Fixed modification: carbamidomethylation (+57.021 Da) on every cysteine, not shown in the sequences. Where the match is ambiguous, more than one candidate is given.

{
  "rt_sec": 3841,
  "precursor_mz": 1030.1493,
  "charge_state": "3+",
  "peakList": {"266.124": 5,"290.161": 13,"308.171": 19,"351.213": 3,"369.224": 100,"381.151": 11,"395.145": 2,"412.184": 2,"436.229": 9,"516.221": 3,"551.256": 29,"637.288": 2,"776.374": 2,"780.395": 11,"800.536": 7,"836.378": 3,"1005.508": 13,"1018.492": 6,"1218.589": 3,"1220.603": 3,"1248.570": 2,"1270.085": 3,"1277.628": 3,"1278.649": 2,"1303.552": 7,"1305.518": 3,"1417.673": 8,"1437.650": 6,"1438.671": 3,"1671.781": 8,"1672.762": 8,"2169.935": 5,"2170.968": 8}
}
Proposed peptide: GIHQDPQLEAEAGAPHCGTNPQPAQDPPR (prob. 0.90)
Formula: C129H198N42O45S
Theoretical neutral mass: 3087.4217 Da
Species: Mus musculus
Observed mass: 3087.426 Da
Ions assigned:
369.224	y3
551.256	b5
308.171	b3
290.161	b3-H2O
1005.508	y9
780.395	y7
381.151	internal HQD
436.229	b4
1417.673	b14
1671.781	y15
1018.492	b9
1437.650	y13
266.124	internal HQ
351.213	y3-H2O
1277.628	y12
836.378	y15²⁺
1220.603	y11
1218.589	b11
412.184	internal PAQD
637.288	internal PQPAQD
776.374	b7

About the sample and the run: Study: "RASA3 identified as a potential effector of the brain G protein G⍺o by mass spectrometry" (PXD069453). The origin of the sample is Mus musculus. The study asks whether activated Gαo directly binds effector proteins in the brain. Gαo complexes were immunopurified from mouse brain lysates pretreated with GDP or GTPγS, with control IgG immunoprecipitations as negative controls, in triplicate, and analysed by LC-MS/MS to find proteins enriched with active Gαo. Conditions of this sample: material: whole brain lysate immunoprecipitate; treatment: anti-Gαo IP, GDP; dose: 100 µM nucleotide; extract: gel plug in-gel tryptic digest. Proteins were proteolysed with trypsin. Acquisition was done on Q Exactive Plus.